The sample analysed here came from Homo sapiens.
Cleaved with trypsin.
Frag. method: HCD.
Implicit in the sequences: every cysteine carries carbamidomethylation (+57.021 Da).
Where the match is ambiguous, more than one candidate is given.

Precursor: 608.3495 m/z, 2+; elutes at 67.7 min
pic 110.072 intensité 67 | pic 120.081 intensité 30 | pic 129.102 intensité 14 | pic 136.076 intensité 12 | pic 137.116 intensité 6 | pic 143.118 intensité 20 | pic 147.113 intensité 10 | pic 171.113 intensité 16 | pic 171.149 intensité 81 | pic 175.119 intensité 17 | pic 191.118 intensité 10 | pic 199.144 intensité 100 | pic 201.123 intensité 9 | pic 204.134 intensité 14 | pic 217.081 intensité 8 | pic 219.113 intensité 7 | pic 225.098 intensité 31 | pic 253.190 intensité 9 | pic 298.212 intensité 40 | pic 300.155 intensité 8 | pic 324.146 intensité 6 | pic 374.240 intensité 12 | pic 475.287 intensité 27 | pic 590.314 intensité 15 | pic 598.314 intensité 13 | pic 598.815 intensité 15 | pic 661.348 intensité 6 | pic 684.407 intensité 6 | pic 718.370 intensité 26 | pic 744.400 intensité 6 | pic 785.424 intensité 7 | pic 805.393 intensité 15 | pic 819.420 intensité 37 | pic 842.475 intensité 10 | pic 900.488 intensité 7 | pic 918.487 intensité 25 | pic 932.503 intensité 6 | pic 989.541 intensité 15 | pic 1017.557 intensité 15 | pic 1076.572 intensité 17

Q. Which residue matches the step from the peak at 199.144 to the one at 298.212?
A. It works out to 99.068, which fits valine (V) (residue mass 99.068).

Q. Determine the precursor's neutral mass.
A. It comes to 1214.684 Da, via (m/z − 1.00728) × 2.

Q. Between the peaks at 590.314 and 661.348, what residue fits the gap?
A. The residue matching the gap of 71.034 is alanine (A), residue mass 71.037.

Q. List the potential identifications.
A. VVVVTGAN(+0.98)TGIGK
How sure: 0.99

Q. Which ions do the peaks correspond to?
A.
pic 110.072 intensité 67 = ? | pic 120.081 intensité 30 = ? | pic 129.102 intensité 14 = y1-H2O | pic 136.076 intensité 12 = ? | pic 137.116 intensité 6 = ? | pic 143.118 intensité 20 = int(GI-CO) | pic 147.113 intensité 10 = y1 | pic 171.113 intensité 16 = int(GI) | pic 171.149 intensité 81 = a2 | pic 175.119 intensité 17 = ? | pic 191.118 intensité 10 = ? | pic 199.144 intensité 100 = b2 | pic 201.123 intensité 9 = int(VT) | pic 204.134 intensité 14 = y2 | pic 217.081 intensité 8 = int(N(+0.98)T) | pic 219.113 intensité 7 = ? | pic 225.098 intensité 31 = ? | pic 253.190 intensité 9 = ? | pic 298.212 intensité 40 = b3 | pic 300.155 intensité 8 = ? | pic 324.146 intensité 6 = ? | pic 374.240 intensité 12 = y4 | pic 475.287 intensité 27 = y5 | pic 590.314 intensité 15 = y6 | pic 598.314 intensité 13 = ? | pic 598.815 intensité 15 = ? | pic 661.348 intensité 6 = y7 | pic 684.407 intensité 6 = ? | pic 718.370 intensité 26 = y8 | pic 744.400 intensité 6 = ? | pic 785.424 intensité 7 = ? | pic 805.393 intensité 15 = ? | pic 819.420 intensité 37 = y9 | pic 842.475 intensité 10 = ? | pic 900.488 intensité 7 = ? | pic 918.487 intensité 25 = y10 | pic 932.503 intensité 6 = ? | pic 989.541 intensité 15 = ? | pic 1017.557 intensité 15 = y11 | pic 1076.572 intensité 17 = ?